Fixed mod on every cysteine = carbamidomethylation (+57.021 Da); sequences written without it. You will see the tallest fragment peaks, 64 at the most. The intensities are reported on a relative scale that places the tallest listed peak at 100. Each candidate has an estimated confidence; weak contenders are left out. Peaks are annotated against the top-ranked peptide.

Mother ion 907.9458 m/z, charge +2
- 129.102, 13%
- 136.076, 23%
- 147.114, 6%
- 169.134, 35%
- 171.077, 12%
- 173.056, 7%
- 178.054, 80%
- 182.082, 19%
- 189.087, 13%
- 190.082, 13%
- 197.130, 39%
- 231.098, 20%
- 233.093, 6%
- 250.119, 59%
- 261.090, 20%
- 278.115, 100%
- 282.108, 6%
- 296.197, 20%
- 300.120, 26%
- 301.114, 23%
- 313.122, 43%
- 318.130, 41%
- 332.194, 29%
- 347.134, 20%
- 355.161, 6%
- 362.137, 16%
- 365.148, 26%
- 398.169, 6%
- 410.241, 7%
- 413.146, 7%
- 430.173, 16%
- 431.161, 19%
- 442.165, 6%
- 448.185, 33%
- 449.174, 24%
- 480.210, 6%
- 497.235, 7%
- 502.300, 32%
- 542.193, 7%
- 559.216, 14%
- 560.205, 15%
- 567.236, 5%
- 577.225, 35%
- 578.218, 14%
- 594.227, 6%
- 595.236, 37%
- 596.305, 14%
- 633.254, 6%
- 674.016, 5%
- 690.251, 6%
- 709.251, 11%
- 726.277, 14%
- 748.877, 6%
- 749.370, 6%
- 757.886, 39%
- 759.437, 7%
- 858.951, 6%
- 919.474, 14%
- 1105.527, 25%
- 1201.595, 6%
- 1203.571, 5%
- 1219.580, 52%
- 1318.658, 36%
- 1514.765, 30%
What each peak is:
147.11 y1 +K
332.19 y3 +GQ
502.30 y5 +GI
759.44 y8 +TGV
919.47 y9 +C
1105.53 y11 +GE
1219.58 y12 +N
1318.66 y13 +V
1514.77 y15 +PV
757.89 y15++
173.06 b2 +DG
301.11 b3 +Q
398.17 b4 +P
497.24 b5 +V
596.31 b6 +V
129.10 y1-H2O
748.88 y15-H2O++
480.21 b5-NH3
749.37 b8-H2O
296.20 internal PVV
410.24 internal PVVN
Call: DGQPVVNGECTGVGIGQK (prob. 0.99)
Mods: only the fixed ones
Elemental formula: C74H123N23O28S
Precursor error: +7.8 ppm
Explained intensity: 29%
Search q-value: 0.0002
Source protein: Integrin beta (NEMVEDRAFT_v1g91193, A7RRW0)
Location: 356-373
Measured neutral mass: 1813.877 Da

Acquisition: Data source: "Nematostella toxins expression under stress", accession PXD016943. The specimen is from Nematostella vectensis. Conditions of this sample: material: whole polyps (3 females pooled); strain: North Carolina population; treatment: control (20 °C, normal conditions). Enzyme used for proteolysis: trypsin. Setup: Q Exactive, HCD.